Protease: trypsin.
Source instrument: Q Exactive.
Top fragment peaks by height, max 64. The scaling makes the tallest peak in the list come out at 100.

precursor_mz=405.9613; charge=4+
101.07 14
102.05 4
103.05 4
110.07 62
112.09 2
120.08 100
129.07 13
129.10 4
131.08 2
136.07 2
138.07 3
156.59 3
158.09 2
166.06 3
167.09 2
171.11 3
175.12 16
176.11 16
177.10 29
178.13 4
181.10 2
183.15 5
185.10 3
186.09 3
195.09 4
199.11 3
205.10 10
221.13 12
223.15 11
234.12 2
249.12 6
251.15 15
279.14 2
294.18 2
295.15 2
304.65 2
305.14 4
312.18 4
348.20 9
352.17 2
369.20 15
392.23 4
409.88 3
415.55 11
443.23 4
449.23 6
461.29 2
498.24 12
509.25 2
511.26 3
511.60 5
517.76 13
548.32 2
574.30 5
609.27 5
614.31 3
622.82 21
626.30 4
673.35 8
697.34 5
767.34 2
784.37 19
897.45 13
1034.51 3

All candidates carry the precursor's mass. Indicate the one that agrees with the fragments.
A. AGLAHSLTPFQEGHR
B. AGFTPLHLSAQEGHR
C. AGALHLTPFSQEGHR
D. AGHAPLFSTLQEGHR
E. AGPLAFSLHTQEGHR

Which one? B, AGFTPLHLSAQEGHR.

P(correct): 99%
Fragment assignments: {"101.07": "a2", "102.05": "imm. E", "110.07": "imm. H", "112.09": "imm. R-NH3", "120.08": "imm. F", "129.07": "b2", "156.59": "y2++", "158.09": "y1-NH3", "167.09": "int GH-CO", "171.11": "int TP-CO", "175.12": "y1", "177.10": "int GF-CO", "181.10": "int TP-H2O", "185.10": "y3++", "195.09": "int GH", "199.11": "int TP", "205.10": "int GF", "221.13": "int FT-CO", "223.15": "int LH-CO", "249.12": "int FT", "251.15": "int LH", "295.15": "y2-NH3", "304.65": "y5-H2O++", "305.14": "y5-NH3++", "312.18": "y2", "348.20": "int PLH", "352.17": "y3-NH3", "369.20": "y3", "415.55": "y11+++", "449.23": "y8++", "461.29": "int PLHL", "498.24": "y4", "509.25": "y9-NH3++", "517.76": "y9++", "548.32": "int PLHLS", "574.30": "y10++", "609.27": "y5-NH3", "614.31": "y11-NH3++", "622.82": "y11++", "626.30": "y5", "673.35": "y12++", "697.34": "y6", "767.34": "y7-NH3", "784.37": "y7", "897.45": "y8", "1034.51": "y9"}